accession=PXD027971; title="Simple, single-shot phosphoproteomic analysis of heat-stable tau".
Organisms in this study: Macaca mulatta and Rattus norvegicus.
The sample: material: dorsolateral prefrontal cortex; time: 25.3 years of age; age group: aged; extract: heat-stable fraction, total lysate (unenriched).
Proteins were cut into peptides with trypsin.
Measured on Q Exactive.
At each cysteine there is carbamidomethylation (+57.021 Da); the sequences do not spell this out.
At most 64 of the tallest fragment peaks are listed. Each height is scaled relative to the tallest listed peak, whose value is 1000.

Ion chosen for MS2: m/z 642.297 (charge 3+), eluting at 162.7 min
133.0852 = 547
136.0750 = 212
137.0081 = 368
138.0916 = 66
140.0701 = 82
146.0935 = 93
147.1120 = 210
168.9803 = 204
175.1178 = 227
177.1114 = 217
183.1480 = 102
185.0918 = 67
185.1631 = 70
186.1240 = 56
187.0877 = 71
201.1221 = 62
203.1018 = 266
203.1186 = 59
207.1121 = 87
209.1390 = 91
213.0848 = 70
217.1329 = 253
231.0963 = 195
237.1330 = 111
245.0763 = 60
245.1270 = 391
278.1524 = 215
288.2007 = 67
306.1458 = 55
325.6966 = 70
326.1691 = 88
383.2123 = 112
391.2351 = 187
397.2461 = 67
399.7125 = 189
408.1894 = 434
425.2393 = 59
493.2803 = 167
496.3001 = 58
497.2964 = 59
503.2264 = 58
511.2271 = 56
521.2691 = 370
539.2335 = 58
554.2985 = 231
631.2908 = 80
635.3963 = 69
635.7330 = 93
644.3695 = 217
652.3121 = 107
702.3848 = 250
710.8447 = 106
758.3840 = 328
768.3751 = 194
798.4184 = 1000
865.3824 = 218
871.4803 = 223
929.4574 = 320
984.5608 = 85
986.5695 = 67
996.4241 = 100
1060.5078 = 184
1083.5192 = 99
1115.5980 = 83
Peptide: GKDAMQSFMMPFYLMK
Assignment confidence: very high
Other candidates: none
Modified residues: none; Explained intensity: 36%; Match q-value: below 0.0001; Measured neutral mass: 1923.869 Da; Residues whose order the peaks leave open: G1-K2, D3-M5, S7-F8, P11-F12
Assignments: Y immonium at 136.0750, y1 at 147.1120, b2 at 186.1240, y2 at 278.1524, y3 at 391.2351, y6 2+ at 399.7125, int. PFY at 408.1894, b5 at 503.2264, int. MPFY at 539.2335, y4 at 554.2985, b6 at 631.2908, int. PFYLM at 652.3121, y6 at 798.4184, b8 at 865.3824, y7 at 929.4574, b9 at 996.4241, y8 at 1060.5078